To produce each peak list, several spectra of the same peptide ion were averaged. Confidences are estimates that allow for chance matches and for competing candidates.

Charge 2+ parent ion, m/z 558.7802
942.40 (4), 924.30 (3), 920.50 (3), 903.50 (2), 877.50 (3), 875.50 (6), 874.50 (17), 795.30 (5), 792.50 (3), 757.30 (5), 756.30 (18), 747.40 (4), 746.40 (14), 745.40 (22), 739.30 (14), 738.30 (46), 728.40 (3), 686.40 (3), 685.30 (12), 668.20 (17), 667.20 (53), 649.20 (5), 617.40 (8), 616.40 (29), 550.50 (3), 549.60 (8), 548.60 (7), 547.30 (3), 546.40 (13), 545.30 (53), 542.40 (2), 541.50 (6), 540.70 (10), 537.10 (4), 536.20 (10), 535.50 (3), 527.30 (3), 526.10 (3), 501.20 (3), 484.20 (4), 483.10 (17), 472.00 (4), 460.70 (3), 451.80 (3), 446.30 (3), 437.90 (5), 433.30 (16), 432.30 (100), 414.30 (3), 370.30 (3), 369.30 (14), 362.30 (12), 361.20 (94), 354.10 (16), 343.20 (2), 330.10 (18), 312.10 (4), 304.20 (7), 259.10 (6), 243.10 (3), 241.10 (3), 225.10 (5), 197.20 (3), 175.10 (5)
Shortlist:
* ELEEALAGER, very strong
Chemical formula: C46H77N13O19; Share of listed intensity explained: 68%; Backbone bonds with an ion: 8 of 9; Order not fixed by the main ion series: E1-L2
Identified fragments: 175.10 = y1, 225.10 = b2-H2O, 243.10 = b2, 304.20 = y2, 343.20 = y3-H2O, 354.10 = b3-H2O, 361.20 = y3, 362.30 = y3 M+1, 414.30 = y4-H2O, 432.30 = y4, 433.30 = y4 M+1, 483.10 = b4-H2O, 484.20 = b4-H2O M+1, 501.20 = b4, 545.30 = y5, 546.40 = y5 M+1, 616.40 = y6, 617.40 = y6 M+1, 685.30 = b6, 686.40 = b6 M+1, 738.30 = b7-H2O, 739.30 = b7-H2O M+1, 745.40 = y7, 756.30 = b7, 757.30 = b7 M+1, 874.50 = y8, 875.50 = y8 M+1, 942.40 = b9

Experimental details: Biological source: Rattus norvegicus. Peptide fragmentation: CID. The fragment scans are low resolution (about ±0.5 m/z).